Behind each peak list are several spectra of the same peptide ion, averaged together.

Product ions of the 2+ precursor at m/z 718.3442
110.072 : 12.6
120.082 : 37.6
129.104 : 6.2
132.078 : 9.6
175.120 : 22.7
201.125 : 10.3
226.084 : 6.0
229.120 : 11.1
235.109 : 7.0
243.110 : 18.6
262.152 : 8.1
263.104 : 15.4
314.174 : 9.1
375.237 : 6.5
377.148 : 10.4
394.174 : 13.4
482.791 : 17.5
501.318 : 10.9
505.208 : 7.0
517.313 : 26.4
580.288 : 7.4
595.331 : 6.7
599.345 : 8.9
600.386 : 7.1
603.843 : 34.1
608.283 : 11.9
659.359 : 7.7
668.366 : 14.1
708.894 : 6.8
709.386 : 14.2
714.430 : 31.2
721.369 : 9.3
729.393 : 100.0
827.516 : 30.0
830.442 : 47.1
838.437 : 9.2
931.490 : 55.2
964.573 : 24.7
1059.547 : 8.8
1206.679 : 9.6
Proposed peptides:
* FDNQTTPDAALSR (99%)
Modified residues: none
Formula: C60H94N18O23
Calculated mass: 1434.6739 Da
Explained intensity: 54%
Backbone bonds with an ion: 9 of 12
Stretches of unproven order: F1-D2, P7-D8
Labelled peaks:
110.072 : 12.6 [?]
120.082 : 37.6 [F immonium]
129.104 : 6.2 [?]
132.078 : 9.6 [?]
175.120 : 22.7 [y1]
201.125 : 10.3 [int. LS]
226.084 : 6.0 [?]
229.120 : 11.1 [?]
235.109 : 7.0 [a2]
243.110 : 18.6 [int. NQ]
262.152 : 8.1 [y2]
263.104 : 15.4 [b2]
314.174 : 9.1 [?]
375.237 : 6.5 [y3]
377.148 : 10.4 [b3]
394.174 : 13.4 [?]
482.791 : 17.5 [?]
501.318 : 10.9 [?]
505.208 : 7.0 [b4]
517.313 : 26.4 [y5]
580.288 : 7.4 [?]
595.331 : 6.7 [?]
599.345 : 8.9 [?]
600.386 : 7.1 [?]
603.843 : 34.1 [?]
608.283 : 11.9 [?]
659.359 : 7.7 [?]
668.366 : 14.1 [?]
708.894 : 6.8 [?]
709.386 : 14.2 [?]
714.430 : 31.2 [?]
721.369 : 9.3 [?]
729.393 : 100.0 [y7]
827.516 : 30.0 [?]
830.442 : 47.1 [y8]
838.437 : 9.2 [?]
931.490 : 55.2 [y9]
964.573 : 24.7 [?]
1059.547 : 8.8 [y10]
1206.679 : 9.6 [?]

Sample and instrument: This sample is of Escherichia coli origin. The technique used to fragment the peptides was HCD.